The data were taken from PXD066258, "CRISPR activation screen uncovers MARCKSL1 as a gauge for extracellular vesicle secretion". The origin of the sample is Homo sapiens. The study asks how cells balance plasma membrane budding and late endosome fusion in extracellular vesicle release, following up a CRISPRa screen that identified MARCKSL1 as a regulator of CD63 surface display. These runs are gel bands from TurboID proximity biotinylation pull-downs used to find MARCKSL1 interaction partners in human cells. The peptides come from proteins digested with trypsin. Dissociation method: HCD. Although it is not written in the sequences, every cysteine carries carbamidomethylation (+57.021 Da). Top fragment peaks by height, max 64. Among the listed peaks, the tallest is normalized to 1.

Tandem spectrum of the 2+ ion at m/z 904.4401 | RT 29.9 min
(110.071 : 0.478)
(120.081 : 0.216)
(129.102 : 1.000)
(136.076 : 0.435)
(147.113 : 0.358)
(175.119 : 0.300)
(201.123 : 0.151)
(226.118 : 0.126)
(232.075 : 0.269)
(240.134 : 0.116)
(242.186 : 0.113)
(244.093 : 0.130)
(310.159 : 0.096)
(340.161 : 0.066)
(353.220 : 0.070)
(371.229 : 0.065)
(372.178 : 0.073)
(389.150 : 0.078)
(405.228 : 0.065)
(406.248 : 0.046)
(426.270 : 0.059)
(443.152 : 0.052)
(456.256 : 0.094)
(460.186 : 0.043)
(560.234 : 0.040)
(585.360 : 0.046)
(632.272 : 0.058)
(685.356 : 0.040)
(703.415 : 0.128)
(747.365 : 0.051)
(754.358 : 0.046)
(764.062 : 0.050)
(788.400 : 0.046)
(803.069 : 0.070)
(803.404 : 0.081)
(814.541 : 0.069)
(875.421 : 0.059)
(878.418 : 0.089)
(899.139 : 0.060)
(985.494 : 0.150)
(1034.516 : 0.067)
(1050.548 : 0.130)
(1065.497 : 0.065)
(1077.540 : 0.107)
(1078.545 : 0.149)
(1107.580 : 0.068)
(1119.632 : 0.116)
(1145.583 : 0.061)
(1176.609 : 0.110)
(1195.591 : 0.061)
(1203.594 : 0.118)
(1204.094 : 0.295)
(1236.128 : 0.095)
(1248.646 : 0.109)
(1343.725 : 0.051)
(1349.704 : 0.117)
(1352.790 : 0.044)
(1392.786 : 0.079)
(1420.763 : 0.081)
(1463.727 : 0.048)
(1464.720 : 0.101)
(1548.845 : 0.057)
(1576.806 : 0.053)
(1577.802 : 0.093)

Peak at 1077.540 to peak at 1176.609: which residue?
They sit 99.069 apart, and that matches valine (V) (residue mass 99.068).

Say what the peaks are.
129.102 -> y1-H2O; 147.113 -> y1; 232.075 -> b2; 703.415 -> y6; 1176.609 -> y10; 1077.540 -> y9; 1577.802 -> y14 M+1; 632.272 -> b6; 1576.806 -> y14; 1463.727 -> y13; 406.248 -> y3; 460.186 -> b4

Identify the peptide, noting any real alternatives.
ACLDTAVENMPSLKMK
Estimated confidence: 99%

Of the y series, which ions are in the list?
y1, y3, y6, y9, y10, y13 and y14.

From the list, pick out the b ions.
b2, b4 and b6.